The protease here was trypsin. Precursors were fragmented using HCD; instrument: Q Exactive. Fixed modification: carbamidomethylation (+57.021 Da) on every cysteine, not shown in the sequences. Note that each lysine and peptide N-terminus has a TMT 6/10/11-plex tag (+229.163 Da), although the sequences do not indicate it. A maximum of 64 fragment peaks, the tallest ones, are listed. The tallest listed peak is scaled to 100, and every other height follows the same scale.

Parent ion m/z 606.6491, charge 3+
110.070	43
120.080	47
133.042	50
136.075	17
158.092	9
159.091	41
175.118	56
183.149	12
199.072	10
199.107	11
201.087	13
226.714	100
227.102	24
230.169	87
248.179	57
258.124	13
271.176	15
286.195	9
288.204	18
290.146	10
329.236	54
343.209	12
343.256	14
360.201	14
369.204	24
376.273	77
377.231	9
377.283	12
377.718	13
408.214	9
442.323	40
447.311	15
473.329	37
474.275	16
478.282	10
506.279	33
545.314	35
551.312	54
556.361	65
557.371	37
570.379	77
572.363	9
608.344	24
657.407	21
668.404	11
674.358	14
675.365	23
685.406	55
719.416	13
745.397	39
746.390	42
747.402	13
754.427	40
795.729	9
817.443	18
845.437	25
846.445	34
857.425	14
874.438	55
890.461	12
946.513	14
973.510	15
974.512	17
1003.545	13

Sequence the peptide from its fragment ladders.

At charge 3+, a precursor m/z of 606.6491 gives a neutral mass of 1816.925 Da.

y ions, from the C-terminus, starting at water plus a proton (19.018):
y1 175.118: +156.100 = R
y2 288.204: +113.086 = L/I
y3 474.275: +186.071 = W
y4 545.314: +71.039 = A
y5 674.358: +129.044 = E
y6 745.397: +71.039 = A
y7 874.438: +129.041 = E
y8 973.510: +99.072 = V
Last y ion to whole peptide (MH+): 844.42 = an open gap

b ions read from the N-terminal end; the starting point is a proton (1.007):
b1 329.236: +328.229 = V with the terminal +229.16
b2 442.323: +113.087 = L/I
b3 556.361: +114.038 = N
b4 685.406: +129.045 = E
b5 845.437: +160.031 = C(+57.02)

The match is the peptide VLNECVEAEAWLR. Its calculated mass is 1816.934 Da. The ladders do not distinguish L from I.

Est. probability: 99%
Peak identities:
mz,ion
133.042,imm(C(cam))
158.092,y1-NH3
159.091,imm(W)
175.118,y1
230.169,intact tag
271.176,y2-NH3
288.204,y2
329.236,b1
442.323,b2
474.275,y3
545.314,y4
556.361,b3
557.371,b3 isotope
657.407,a4
674.358,y5
685.406,b4
745.397,y6
817.443,a5
845.437,b5
857.425,y7-NH3
874.438,y7
973.510,y8
974.512,y8 isotope